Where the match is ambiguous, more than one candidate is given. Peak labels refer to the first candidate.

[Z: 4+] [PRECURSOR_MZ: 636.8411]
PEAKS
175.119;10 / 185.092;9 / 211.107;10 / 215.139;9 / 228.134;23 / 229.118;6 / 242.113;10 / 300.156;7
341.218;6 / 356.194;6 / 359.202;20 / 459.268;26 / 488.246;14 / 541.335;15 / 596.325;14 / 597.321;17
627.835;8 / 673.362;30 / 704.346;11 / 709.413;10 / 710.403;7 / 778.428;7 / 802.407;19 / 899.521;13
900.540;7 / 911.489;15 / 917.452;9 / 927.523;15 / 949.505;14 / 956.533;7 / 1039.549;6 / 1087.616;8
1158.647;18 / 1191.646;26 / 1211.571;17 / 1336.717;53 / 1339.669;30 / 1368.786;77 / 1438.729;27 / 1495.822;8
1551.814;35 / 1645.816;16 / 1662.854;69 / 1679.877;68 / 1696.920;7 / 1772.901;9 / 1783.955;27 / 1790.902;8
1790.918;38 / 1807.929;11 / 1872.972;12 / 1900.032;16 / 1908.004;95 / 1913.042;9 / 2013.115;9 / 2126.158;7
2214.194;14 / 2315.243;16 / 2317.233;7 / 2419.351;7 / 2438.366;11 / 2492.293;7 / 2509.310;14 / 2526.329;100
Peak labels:
- 175.119: y1 +R
- 459.268: y4 +GLN
- 596.325: y5 +H
- 709.413: y6 +I
- 911.489: y8 +AM
- 1039.549: y9 +Q
- 1336.717: y12 +PSI
- 1900.032: y17
- 2013.115: y18 +L
- 2214.194: y20 +SN
- 2315.243: y21 +T
Top hit: QTTSNLGHLQKPSIQAMIHGLNR
Probability correct: 0.99
Could also be: nothing close
Mods: none; Formula: C108H182N36O33S; Mass error: -1.5 ppm; Explained intensity: 15%; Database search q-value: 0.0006; Protein: 26S proteasome non-ATPase regulatory subunit 14 (NEMVEDRAFT_v1g239961, A7RQF7); Order taken from the database: Q1-T2, S4-N5, G7-K11, P12-I14, A16-M17, G20-N22

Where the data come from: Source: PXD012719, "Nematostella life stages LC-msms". The sample was sourced from Nematostella vectensis. The protein sample was treated with trypsin for digestion. Spectrometer: Q Exactive. Fragments with a clear isotope pattern were recalculated as singly charged ions.